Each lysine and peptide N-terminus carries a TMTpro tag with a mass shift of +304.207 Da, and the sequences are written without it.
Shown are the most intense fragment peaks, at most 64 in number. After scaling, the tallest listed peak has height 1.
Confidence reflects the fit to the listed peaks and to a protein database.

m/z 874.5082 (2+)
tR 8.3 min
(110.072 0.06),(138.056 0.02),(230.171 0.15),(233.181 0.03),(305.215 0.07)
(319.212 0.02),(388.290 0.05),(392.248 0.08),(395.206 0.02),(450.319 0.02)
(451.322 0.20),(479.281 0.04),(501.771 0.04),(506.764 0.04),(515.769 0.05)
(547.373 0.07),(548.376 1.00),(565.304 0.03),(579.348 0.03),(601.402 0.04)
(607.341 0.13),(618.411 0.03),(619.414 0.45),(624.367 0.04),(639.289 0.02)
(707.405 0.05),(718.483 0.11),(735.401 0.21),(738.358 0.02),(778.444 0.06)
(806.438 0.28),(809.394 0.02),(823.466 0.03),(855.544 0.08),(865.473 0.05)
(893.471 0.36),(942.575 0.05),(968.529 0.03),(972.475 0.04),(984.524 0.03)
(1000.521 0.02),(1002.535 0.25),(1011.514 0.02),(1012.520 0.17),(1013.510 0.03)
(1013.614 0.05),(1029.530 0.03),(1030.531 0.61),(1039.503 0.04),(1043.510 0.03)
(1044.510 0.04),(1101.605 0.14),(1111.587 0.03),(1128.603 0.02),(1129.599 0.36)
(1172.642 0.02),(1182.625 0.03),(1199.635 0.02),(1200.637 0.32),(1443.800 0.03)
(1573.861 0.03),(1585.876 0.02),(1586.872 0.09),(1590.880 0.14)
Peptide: SSQQASHVAPK (prob. 0.99)
Modifications: only the fixed ones; Formula: C63[13C]14H128N18[15N]4O23; Error: +8.3 ppm; Matched intensity: 82%; Backbone bonds with an ion: 10 of 10; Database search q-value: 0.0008; Source protein: Ceruloplasmin (Cp, G3X8Q5); Precursor neutral mass: 1747.002 Da
Fragment annotation: imm(H) = 110.072, cleaved tag = 305.215, b1 = 392.248, internal ASHV = 395.206, y1 = 451.322, b2 = 479.281, b7-H2O^2 = 506.764, b7^2 = 515.769, y2 = 548.376, b8^2 = 565.304, a3 = 579.348, y3-H2O = 601.402, b3 = 607.341, y3 = 619.414, a4 = 707.405, y4 = 718.483, b4 = 735.401, a5 = 778.444, b5 = 806.438, y5 = 855.544, a6 = 865.473, b6 = 893.471, y6 = 942.575, a7 = 1002.535, b7-H2O = 1012.520, b7-NH3 = 1013.510, y7 = 1013.614, b7 = 1030.531, a8 = 1101.605, b8-H2O = 1111.587, b8 = 1129.599, a9 = 1172.642, b9-H2O = 1182.625, b9 = 1200.637

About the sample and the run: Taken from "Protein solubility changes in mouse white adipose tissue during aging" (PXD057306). The sample under study is from Mus musculus. Experimental condition: run type: fraction series; material: white adipose tissue; fraction: basic pH reverse phase fraction 26. Protease: trypsin. Tandem mass spectra were obtained on Q Exactive HF by means of HCD fragmentation.